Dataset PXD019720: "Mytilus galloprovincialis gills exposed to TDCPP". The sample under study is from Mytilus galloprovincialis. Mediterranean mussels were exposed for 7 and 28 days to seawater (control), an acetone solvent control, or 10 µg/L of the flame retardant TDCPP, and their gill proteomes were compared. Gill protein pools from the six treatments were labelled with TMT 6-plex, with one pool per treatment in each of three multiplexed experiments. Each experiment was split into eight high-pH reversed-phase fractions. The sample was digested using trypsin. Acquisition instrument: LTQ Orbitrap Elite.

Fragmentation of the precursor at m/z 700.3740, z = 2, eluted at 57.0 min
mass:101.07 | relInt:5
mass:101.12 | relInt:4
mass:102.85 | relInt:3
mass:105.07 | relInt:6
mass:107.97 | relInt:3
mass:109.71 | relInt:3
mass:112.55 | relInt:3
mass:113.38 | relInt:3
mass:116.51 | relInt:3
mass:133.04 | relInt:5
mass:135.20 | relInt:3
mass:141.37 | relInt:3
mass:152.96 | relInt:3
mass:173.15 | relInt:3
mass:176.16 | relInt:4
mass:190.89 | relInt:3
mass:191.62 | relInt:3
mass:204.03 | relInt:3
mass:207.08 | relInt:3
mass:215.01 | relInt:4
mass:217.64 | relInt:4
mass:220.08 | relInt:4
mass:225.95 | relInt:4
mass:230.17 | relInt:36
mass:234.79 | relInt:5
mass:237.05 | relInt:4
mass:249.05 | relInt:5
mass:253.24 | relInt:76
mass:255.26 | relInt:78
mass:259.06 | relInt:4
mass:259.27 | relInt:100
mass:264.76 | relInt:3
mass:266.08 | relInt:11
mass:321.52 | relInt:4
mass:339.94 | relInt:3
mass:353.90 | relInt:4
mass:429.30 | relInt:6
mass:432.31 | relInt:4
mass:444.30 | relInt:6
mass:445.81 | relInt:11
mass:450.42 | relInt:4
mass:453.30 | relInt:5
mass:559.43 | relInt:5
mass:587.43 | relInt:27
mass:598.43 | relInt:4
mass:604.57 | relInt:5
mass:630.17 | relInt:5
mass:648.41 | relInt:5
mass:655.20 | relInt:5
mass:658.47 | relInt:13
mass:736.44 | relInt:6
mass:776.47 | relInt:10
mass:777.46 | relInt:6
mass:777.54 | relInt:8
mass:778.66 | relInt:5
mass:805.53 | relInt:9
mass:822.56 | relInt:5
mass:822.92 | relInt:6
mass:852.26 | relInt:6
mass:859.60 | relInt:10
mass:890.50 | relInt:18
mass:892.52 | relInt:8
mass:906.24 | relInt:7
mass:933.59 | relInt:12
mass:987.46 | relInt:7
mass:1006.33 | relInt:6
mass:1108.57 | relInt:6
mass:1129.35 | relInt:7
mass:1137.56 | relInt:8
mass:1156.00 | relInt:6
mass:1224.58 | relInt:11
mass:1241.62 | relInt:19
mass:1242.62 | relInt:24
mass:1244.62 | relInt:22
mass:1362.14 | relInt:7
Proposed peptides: {"(+229.16)-K(+229.16)AFQNSC(+57.02)S": "probable"}
Modified residues: a TMT 6/10/11-plex tag on the N-terminus, a TMT 6/10/11-plex tag on K1 and carbamidomethylation on C7 | Error: +0.2 ppm | Matched intensity: 17% | Bond coverage: 5 of 7 | Organism: Mytilus galloprovincialis | Order not shown by the fragments: N5-S6, C7-S8
Peak identities:
imm Q: 101.07
imm C(cam): 133.04
whole tag: 230.17
y2: 266.08
a1: 559.43
b1: 587.43
b2: 658.47
a3: 777.54
b3: 805.53
b4: 933.59